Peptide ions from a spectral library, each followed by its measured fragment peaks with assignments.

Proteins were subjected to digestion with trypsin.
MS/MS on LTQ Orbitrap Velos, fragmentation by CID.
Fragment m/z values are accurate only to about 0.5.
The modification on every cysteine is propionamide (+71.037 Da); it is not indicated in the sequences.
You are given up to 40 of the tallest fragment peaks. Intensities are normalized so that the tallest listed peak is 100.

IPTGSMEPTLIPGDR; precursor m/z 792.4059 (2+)
444.29 [83] = y4+
445.29 [12] = y4+ isotope
557.33 [26] = y5+
562.41 [11]
603.33 [16]
625.42 [8]
626.38 [11]
670.53 [10] = y6+
677.38 [8]
678.59 [15] = y13-H2O++
698.26 [9]
700.54 [8]
708.64 [8]
716.43 [32] = b7+
726.69 [9]
736.07 [72] = y14++
769.75 [8]
770.66 [8]
773.74 [17]
774.56 [37]
782.71 [18]
783.62 [24] = parent-H2O++
850.48 [8] = y8-H2O+
868.58 [100] = y8+
869.57 [33] = y8+ isotope
939.46 [17]
940.51 [13]
941.44 [9]
972.61 [12]
997.59 [31] = y9+
998.58 [15] = y9+ isotope
1009.60 [8] = b10-H2O+
1027.59 [25] = b10+
1028.61 [12] = b10+ isotope
1122.62 [12] = b11-H2O+
1128.67 [12] = y10+
1140.70 [52] = b11+
1141.68 [26] = b11+ isotope
1272.68 [13] = y12+
1373.77 [14] = y13+
Chance of being right: 99%

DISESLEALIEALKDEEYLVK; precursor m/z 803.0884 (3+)
669.16 [1]
721.21 [4]
721.86 [1]
725.42 [1]
727.16 [3] = y19+++
768.43 [2]
774.47 [1]
782.20 [3] = y13++
785.36 [1]
791.41 [3]
817.67 [3] = y14++
882.20 [10] = y15++
883.02 [1]
938.51 [3] = y16++
939.27 [5]
982.29 [20] = y17++
983.17 [4]
1046.81 [10] = y18++
1047.64 [2]
1081.35 [5]
1082.14 [2]
1090.37 [100] = y19++
1091.09 [22]
Chance of being right: 99%

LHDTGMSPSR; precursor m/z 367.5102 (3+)
129.06 [3]
180.11 [4] = y3++
223.58 [9] = y4++
251.16 [6] = b2+
260.14 [3]
262.31 [5] = y2+
280.27 [3]
290.31 [4]
314.22 [10]
323.91 [18]
328.20 [9] = b6++
331.02 [3]
333.73 [13]
338.98 [4]
345.46 [6]
346.64 [4]
347.67 [4]
349.11 [15]
349.98 [14]
350.98 [4]
351.80 [4]
353.73 [3]
354.86 [4]
355.71 [16]
357.97 [40]
359.04 [40]
361.43 [100] = parent-H2O+++
411.36 [4]
416.77 [10] = y8-H2O++
441.03 [7]
446.27 [13] = y4+
473.33 [3]
474.37 [4]
485.46 [7]
504.36 [3]
524.29 [4] = b5+
559.36 [3]
606.34 [4]
616.46 [3]
655.32 [7] = b6+
Chance of being right: 98%

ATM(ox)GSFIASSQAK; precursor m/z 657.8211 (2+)
433.28 [13] = y4+
446.17 [6] = b5-H2O+
464.19 [6] = b5+
520.29 [33] = y5+
521.31 [4] = y5+ isotope
562.97 [17] = y11-H2O++
571.91 [64] = y11++
591.37 [52] = y6+
592.36 [8] = y6+ isotope
593.26 [12] = b6-H2O+
605.39 [5]
611.30 [7] = b6+
616.97 [9]
622.50 [14] = y12++
625.93 [13]
627.10 [6]
639.98 [36]
641.09 [4]
645.22 [6]
648.94 [100] = parent-H2O++
704.44 [37] = y7+
705.43 [9] = y7+ isotope
706.37 [19] = b7-H2O+
707.38 [5]
724.37 [15] = b7+
777.30 [14] = b8-H2O+
778.31 [4] = b8-H2O+ isotope
795.44 [16] = b8+
796.41 [4] = b8+ isotope
851.54 [34] = y8+
852.60 [8] = y8+ isotope
864.48 [7] = b9-H2O+
882.41 [6] = b9+
938.56 [11] = y9+
977.56 [4] = y10-H2O+
995.57 [39] = y10+
996.53 [14] = y10+ isotope
1097.60 [4] = b11+
1142.59 [6] = y11+
1168.59 [6] = b12+
Chance of being right: 99%

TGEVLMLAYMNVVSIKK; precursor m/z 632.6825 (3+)
276.04 [4]
288.12 [10] = b3+
387.20 [7] = b4+
389.19 [6]
403.27 [12]
431.28 [8]
457.30 [4] = y4-H2O+
460.35 [4]
474.36 [11]
482.30 [3] = b5-H2O+
500.29 [5] = b5+
502.33 [20]
541.52 [5] = y9++
574.51 [4] = y5+
576.79 [8] = y10++
577.54 [5]
587.39 [4]
610.03 [4]
614.41 [7]
615.39 [18]
620.74 [6]
659.64 [9]
699.11 [55] = y12++
699.97 [7]
741.95 [8]
744.68 [7]
746.23 [3]
755.70 [100] = y13++
756.47 [22]
798.70 [4]
805.21 [100] = y14++
806.04 [24]
818.19 [24]
819.18 [8]
855.10 [5]
860.82 [7]
869.77 [79] = y15++
870.56 [23]
898.32 [30] = y16++
899.13 [9]
Chance of being right: 99%